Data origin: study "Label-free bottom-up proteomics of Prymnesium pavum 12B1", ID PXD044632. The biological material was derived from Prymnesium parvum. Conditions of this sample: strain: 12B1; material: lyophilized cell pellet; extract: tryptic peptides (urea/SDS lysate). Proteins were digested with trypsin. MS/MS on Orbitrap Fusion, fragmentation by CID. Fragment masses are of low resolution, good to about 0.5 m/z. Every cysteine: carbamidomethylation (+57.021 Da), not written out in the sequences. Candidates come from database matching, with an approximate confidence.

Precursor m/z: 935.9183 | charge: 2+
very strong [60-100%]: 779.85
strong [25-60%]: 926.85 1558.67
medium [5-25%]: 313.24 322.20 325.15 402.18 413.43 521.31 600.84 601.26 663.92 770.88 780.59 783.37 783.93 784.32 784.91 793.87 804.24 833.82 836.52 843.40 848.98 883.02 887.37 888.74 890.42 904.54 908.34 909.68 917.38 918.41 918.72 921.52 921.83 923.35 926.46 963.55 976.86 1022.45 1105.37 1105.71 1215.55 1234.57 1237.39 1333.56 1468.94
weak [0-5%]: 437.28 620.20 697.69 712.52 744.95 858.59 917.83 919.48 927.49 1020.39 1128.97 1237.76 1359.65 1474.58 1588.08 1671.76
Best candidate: QALPGAVENSGCSYDFR
Confidence in the match: very high, 99%
Elemental formula: C79H119N23O28S | Precursor mass error: -5.1 ppm | Backbone bonds with an ion: 8 of 16 | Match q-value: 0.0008 | From protein: L-type lectin-like domain-containing protein (AB1Y20_006791, A0AB34J1P1) | Protein's organism: Prymnesium parvum | Precursor neutral mass: 1869.822 Da
Matched peaks: 313.24 b3; 322.20 y2; 437.28 y3; 521.31 b6-NH3; 770.88 y14-H2O²⁺; 779.85 y14²⁺; 836.52 y15²⁺; 887.37 y7-NH3; 904.54 y7; 926.85 parent-H2O²⁺; 1105.37 y9; 1234.57 y10; 1333.56 y11; 1558.67 y14; 1671.76 y15